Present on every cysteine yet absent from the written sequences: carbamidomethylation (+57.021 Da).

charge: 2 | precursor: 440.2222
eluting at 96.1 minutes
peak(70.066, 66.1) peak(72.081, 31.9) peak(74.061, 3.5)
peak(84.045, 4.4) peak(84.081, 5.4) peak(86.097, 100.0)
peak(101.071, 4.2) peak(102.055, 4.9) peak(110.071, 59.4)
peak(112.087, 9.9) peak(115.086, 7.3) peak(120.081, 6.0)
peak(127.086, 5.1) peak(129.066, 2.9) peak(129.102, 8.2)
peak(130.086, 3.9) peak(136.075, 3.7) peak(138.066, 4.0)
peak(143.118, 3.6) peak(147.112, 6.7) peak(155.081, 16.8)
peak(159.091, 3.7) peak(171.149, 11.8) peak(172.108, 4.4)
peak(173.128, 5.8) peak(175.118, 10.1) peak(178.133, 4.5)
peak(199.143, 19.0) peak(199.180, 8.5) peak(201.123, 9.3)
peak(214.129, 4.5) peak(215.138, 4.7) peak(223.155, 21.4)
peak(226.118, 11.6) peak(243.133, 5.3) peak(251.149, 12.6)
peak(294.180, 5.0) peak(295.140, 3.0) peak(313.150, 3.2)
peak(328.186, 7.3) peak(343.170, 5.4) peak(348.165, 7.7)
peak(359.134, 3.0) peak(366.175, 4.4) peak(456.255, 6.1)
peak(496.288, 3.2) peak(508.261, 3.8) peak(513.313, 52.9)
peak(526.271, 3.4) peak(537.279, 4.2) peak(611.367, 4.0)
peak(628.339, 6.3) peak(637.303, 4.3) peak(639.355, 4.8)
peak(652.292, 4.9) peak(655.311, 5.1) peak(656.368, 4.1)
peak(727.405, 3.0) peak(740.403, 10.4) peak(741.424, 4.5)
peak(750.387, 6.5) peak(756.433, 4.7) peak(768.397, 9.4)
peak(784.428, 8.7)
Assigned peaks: y1 at 147.112 | y2 at 294.180 | y4 at 537.279 | b2 at 129.066 | y1-H2O at 129.102 | y1-NH3 at 130.086 | a2 at 101.071 | V immonium at 72.081 | K-NH3 immonium at 84.081 | F immonium at 120.081 | W immonium at 159.091
Top candidate: AGVDGWFK
Estimated confidence: 0.90
Elemental formula: C42H58N10O11; Monoisotopic mass: 878.4287 Da; Explained intensity: 12%; Backbone bonds with an ion: 4 of 7; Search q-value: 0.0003; Protein's organism: Mus musculus; Neutral mass: 878.430 Da; Residues whose order the peaks leave open: A1-G2, V3-D4, G5-W6

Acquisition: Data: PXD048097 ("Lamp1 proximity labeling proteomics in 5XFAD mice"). Biological source: Mus musculus. The sample: treatment: proximity labeling with Lamp1 bait. Enzyme: trypsin. Acquired on Q Exactive with HCD.